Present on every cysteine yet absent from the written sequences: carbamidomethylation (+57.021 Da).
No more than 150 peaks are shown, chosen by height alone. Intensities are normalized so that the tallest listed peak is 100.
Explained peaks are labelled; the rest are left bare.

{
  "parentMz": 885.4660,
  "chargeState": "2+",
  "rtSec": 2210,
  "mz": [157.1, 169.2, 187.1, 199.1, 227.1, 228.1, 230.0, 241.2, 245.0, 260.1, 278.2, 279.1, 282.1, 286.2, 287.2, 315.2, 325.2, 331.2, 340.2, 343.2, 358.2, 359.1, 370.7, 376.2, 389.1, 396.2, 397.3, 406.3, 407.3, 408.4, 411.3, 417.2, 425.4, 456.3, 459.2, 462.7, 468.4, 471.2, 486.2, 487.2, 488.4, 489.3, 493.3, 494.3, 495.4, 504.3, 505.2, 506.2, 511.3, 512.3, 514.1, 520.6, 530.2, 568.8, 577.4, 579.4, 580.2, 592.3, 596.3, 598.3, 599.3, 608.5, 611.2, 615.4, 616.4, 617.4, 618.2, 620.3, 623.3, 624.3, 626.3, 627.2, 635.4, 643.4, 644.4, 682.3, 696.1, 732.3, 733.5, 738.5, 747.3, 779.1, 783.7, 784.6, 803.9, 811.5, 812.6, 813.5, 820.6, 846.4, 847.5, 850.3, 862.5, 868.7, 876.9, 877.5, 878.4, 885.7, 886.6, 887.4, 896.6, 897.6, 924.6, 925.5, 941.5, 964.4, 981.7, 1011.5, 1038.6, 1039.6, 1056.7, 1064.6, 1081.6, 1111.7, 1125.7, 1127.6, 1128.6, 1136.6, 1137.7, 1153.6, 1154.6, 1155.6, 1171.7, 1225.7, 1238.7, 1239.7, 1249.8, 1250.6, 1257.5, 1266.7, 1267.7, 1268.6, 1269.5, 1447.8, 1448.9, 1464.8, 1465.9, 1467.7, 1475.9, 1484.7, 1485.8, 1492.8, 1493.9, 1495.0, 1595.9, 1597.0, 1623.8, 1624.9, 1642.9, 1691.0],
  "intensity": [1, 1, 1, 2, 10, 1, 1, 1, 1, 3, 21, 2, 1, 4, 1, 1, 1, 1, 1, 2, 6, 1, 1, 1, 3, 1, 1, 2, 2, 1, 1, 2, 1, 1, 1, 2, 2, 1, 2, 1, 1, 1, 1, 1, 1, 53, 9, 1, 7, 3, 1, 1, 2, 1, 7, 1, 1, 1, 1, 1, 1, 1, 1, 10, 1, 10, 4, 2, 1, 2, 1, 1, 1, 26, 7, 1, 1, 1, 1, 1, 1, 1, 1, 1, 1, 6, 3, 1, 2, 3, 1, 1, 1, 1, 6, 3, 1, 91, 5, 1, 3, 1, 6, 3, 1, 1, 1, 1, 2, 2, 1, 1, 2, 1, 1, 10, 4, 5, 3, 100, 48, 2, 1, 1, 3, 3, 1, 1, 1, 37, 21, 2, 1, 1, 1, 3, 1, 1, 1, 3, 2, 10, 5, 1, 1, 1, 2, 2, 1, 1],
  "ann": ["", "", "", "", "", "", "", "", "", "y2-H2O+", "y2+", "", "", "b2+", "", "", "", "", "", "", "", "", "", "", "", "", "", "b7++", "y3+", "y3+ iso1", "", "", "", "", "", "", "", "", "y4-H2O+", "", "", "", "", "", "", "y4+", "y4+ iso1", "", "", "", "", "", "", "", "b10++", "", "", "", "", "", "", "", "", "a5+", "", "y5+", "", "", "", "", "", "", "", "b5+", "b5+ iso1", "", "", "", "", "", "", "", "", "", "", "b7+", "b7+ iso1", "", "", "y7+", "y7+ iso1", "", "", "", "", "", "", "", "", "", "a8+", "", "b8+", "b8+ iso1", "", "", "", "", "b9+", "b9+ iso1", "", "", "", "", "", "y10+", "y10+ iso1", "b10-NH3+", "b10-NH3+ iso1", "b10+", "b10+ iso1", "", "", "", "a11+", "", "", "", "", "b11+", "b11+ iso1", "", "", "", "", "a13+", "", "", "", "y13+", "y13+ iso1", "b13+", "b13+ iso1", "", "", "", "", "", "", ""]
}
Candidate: REPFIPAINDIPEMK (99%)
Modified residues: none; Molecular formula: C80H128N20O23S; Precursor error: -0.4 ppm; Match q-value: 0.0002; Order not shown by the fragments: R1-E2, P3-I5, P6-A7, M14-K15

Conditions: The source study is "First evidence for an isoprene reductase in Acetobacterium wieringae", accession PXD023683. The sample: organism: enrichment culture (Acetobacterium wieringae and Comamonas sp.); material: cells; medium: H2/bicarbonate minimal medium; treatment: isoprene; time: 10 days. Digest: trypsin. Fragmentation: HCD; instrument: Orbitrap Fusion Lumos. MS2 resolution: low (0.5 m/z tolerance).